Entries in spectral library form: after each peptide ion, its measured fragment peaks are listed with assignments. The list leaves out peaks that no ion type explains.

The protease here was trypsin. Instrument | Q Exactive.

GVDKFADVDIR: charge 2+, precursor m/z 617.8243
120.081 105 imm(F)
129.102 900 a2
157.097 77 b2
158.092 49 y1-NH3
175.119 260 y1
201.124 64 internal-DI-CO
229.117 34 internal-DI
244.129 183 a3
271.176 59 y2-NH3
288.203 999 y2
334.140 30 internal-FAD
391.198 30 internal-DKF
502.298 122 y4
529.280 53 b5-H2O
547.289 61 b5
688.362 201 y6
835.431 260 y7
963.526 44 y8
1078.543 39 y9
Probability correct: 99%